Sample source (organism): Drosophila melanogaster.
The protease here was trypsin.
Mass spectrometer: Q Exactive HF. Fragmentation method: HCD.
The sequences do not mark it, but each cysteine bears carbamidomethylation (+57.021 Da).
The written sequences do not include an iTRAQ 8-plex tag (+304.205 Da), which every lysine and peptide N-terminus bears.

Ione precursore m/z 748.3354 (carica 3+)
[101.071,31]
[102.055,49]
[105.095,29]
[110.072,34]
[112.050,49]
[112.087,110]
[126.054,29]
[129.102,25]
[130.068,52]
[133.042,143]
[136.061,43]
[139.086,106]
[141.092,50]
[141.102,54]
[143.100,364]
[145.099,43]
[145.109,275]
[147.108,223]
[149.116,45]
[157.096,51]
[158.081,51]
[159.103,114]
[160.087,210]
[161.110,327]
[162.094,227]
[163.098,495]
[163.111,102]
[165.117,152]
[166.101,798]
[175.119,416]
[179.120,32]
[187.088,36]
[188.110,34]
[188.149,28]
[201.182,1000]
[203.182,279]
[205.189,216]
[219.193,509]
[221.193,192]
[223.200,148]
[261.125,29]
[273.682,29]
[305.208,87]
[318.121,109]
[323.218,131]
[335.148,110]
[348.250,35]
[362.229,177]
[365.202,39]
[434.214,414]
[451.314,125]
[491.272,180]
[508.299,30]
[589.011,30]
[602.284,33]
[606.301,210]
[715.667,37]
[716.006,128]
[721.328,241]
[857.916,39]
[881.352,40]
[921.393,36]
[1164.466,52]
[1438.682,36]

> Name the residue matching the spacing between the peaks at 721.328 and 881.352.
Difference 160.024, in line with cysteine (C) with carbamidomethylation (residue mass 160.031).

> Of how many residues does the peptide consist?
It has 13 residues.

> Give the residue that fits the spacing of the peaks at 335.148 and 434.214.
Subtraction gives 99.066, which matches the residue mass of valine (V) (99.068).

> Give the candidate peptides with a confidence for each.
GEDDCVS[+79.9663]DKDVCR
Reliability: secure
Alternative assignments: none found

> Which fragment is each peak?
175.119 (y1), 434.214 (y3), 721.328 (b4), 606.301 (b3), 491.272 (b2), 362.229 (b1), 133.042 (C(cam) immonium), 335.148 (y2), 112.087 (R-NH3 immonium), 318.121 (y2-NH3), 305.208 (intact tag), 1164.466 (b8-H3PO4), 102.055 (E immonium), 881.352 (b5), 715.667 (prec-H3PO4^3)